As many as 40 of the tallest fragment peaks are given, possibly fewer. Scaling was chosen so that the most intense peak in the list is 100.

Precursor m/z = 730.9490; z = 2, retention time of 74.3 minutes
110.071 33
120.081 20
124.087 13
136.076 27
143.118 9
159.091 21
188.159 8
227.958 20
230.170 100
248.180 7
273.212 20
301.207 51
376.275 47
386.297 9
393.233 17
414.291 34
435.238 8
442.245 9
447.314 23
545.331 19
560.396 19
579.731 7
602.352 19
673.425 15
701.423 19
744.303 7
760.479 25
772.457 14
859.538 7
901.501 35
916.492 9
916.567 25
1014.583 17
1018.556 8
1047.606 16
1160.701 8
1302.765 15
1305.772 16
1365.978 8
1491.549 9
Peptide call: (tmt)-ALMGVAELAK(tmt)
Match confidence: 0.99
Mods: a TMT 6/10/11-plex tag on the N-terminus and a TMT 6/10/11-plex tag on K10
Elemental formula: C60[13C]8H119N13[15N]2O17S
Precursor error: -0.3 ppm
Share of listed intensity explained: 65%
Cleavages seen: 9 of 9
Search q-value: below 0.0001
Source protein: ATP-dependent RNA helicase abstrakt (abs, Q9V3C0)
Observed mass: 1459.883 Da
Fragment ions:
376.28 y1+
447.31 y2+
560.40 y3+
760.48 y5+
859.54 y6+
916.57 y7+
1047.61 y8+
301.21 b1+
414.29 b2+
545.33 b3+
602.35 b4+
701.42 b5+
772.46 b6+
901.50 b7+
1014.58 b8+
273.21 a1+
386.30 a2+
673.43 a5+
230.17 whole tag

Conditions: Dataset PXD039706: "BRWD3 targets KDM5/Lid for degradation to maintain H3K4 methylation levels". Sample from Drosophila melanogaster. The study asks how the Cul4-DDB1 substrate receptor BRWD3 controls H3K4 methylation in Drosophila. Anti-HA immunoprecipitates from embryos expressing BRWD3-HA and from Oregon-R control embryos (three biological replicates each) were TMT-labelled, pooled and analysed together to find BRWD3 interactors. The sample: material: embryos; time: 18-24 h after egg laying; extract: anti-HA immunoprecipitation; mixed conditions: BRWD3-HA IP and Oregon-R control IP, 3 replicates each. Digest: trypsin. The spectra come from Orbitrap Fusion, and fragmentation was by HCD.